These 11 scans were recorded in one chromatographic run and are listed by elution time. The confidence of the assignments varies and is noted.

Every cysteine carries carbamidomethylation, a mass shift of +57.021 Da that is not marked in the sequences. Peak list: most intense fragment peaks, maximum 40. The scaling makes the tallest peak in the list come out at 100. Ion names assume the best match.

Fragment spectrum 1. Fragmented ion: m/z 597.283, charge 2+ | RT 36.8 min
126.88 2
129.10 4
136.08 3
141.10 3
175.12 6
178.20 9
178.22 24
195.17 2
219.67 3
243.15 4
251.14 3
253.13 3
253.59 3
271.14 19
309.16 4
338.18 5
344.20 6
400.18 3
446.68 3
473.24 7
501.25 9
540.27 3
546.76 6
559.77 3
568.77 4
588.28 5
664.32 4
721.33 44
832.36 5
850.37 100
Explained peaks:
ion	m/z
y1	175.12
y2	338.18
y3	501.25
y4	664.32
y5	721.33
y6	850.37
y7^2	546.76
b2	344.20
b3	473.24
y6-H2O	832.36
prec-H2O^2	588.28
Y immonium	136.08
Possible peptides:
  TK[+114.0429]EGYYYR - 99%
Chemical formula: C54H76N14O17
Share of listed intensity explained: 67%
Residues whose order the peaks leave open: none

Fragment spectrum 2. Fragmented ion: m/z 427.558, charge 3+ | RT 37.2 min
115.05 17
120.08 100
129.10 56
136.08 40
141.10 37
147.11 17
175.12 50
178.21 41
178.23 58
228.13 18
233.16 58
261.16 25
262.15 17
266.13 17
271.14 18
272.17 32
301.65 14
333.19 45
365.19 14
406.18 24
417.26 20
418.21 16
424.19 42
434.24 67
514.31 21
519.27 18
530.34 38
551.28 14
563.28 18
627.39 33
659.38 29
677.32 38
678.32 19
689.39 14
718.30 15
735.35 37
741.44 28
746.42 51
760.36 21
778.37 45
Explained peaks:
ion	m/z
y1	175.12
y2	262.15
y3	333.19
y4	434.24
y5	563.28
y7	677.32
y8	778.37
b2	261.16
y6-H2O^2	301.65
y8-H2O	760.36
a2	233.16
F immonium	120.08
Possible peptides:
  FLK[+114.0429]TGGETASR - 99%
Chemical formula: C54H89N17O19
Share of listed intensity explained: 39%
Residues whose order the peaks leave open: F1-L2

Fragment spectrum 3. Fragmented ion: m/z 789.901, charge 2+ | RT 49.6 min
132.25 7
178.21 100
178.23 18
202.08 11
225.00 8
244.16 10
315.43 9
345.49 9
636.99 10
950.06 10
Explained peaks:
ion	m/z
y2	244.16
b2	202.08
Possible peptides:
  SNVSYK[+114.0429]NPSLMPK - 60%
  something unlisted - 40%

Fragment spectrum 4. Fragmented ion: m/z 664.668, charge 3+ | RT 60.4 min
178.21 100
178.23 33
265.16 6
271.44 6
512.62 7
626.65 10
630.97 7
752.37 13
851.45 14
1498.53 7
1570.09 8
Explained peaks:
ion	m/z
y5	752.37
y6	851.45
Possible peptides:
  KTYFTEK[+114.0429]EVQQWYK - 40%
  K[+114.0429]TYFTEKEVQQWYK - 20%
  something unlisted - 40%

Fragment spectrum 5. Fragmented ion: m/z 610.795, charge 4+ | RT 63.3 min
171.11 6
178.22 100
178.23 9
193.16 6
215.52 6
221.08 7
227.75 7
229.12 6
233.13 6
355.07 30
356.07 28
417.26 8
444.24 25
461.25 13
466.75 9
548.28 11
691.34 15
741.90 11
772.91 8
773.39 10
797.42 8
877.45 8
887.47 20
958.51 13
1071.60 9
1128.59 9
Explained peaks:
ion	m/z
y5	461.25
y7	691.34
y9	877.45
b2	229.12
Possible peptides:
  IDTMGTYHGMTLK[+114.0429]SVTEGASAR - 60%
  something unlisted - 40%

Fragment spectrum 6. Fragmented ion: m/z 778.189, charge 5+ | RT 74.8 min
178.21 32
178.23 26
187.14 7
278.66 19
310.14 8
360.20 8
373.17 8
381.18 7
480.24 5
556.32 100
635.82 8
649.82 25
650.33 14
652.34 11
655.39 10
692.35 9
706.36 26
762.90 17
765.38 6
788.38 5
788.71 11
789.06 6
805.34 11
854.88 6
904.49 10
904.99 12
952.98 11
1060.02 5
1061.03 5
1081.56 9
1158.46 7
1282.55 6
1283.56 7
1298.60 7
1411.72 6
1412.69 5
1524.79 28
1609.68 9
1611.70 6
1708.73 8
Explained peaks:
ion	m/z
b10	1298.60
b10^2	649.82
b11	1411.72
b11^2	706.36
Possible peptides:
  YTQRVDYIMQLPVPM[+15.9949]DAALNKEELLEYEEK[+114.0429]K - 25%
  YTQRVDYIMQLPVPM[+15.9949]DAALNKEELLEYEEKK[+114.0429] - 25%
  YTQRVDYIMQLPVPM[+15.9949]DAALNK[+114.0429]EELLEYEEKK - 10%
  something unlisted - 40%

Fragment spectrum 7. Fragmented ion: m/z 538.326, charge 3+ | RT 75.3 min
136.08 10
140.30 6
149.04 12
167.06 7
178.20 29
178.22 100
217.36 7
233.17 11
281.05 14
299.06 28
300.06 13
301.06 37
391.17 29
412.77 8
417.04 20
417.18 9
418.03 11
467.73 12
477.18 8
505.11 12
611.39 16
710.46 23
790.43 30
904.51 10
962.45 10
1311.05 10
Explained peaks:
ion	m/z
y8	790.43
b5	611.39
b6	710.46
Possible peptides:
  K[+114.0429]ALLAVIGADSVTLK - 60%
  something unlisted - 40%

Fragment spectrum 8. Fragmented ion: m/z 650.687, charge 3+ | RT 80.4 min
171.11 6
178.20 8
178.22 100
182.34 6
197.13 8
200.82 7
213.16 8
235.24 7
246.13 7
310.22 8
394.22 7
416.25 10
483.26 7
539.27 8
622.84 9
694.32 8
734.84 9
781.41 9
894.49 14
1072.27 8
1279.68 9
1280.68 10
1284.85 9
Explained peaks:
ion	m/z
y4	539.27
y5	781.41
y6	894.49
y11	1279.68
b2	171.11
y11 iso1	1280.68
Possible peptides:
  AVGTQTLSGAGLLK[+114.0429]MFNK - 90%
Chemical formula: C85H144N24O26S
Share of listed intensity explained: 20%
Residues whose order the peaks leave open: A1-V2, G3-L7, S8-L12, M15-K18

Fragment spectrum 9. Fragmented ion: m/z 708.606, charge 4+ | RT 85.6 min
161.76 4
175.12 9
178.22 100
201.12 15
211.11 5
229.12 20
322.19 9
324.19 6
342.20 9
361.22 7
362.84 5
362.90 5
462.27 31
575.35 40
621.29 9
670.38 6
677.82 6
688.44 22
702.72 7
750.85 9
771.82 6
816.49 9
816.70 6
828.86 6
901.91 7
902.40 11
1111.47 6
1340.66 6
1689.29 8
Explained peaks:
ion	m/z
y1	175.12
y3	361.22
y4	462.27
y5	575.35
y6	688.44
y7	816.49
b2	229.12
b3	342.20
b2-H2O	211.11
b3-H2O	324.19
a2	201.12
Possible peptides:
  EVIPFLK[+114.0429]EHMDEVCSSQLLTSVR - 90%
Chemical formula: C122H199N33O40S2
Share of listed intensity explained: 44%
Residues whose order the peaks leave open: E1-V2, P4-S16, S21-V22

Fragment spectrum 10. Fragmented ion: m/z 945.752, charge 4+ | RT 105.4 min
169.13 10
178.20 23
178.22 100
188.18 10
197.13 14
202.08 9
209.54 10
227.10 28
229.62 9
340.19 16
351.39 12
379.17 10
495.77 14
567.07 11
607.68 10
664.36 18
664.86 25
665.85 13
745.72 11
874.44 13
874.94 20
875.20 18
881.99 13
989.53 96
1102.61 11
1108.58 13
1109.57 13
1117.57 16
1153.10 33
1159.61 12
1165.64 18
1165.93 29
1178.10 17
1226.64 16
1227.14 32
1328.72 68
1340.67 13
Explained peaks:
ion	m/z
y5	664.36
y8	989.53
y9	1102.61
y11	1328.72
y11^2	664.86
b2	197.13
b20^2	1117.57
b21^2	1153.10
b22^2	1226.64
b20-H2O^2	1108.58
a2	169.13
int. PEI	340.19
b22^2 iso1	1227.14
Possible peptides:
  VPPLVWK[+114.0429]LGWSPKPGGDFGTAFPEIPVEFLQEK - 35%
  VPPLVWKLGWSPK[+114.0429]PGGDFGTAFPEIPVEFLQEK - 20%
  something unlisted - 45%

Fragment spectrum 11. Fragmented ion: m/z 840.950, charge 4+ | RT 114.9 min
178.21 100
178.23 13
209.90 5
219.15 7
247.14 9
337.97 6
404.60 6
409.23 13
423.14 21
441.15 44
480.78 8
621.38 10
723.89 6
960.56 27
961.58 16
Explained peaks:
ion	m/z
y3	409.23
y5	621.38
y8	960.56
y8^2	480.78
b2	247.14
a2	219.15
Possible peptides:
  VFAQPNLAEMIQK[+114.0429]GEQLFLEPELVIPHR - 60%
  something unlisted - 40%

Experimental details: The biological source of the sample is Homo sapiens. Experimental condition: strain: HEK293T; material: cells; genotype: mysterin RING finger mutant (H4014N) overexpression; extract: K-ε-GG ubiquitin remnant peptide enrichment. The peptides result from digestion with trypsin. Tandem mass spectra were obtained on Orbitrap Fusion Lumos by means of HCD fragmentation.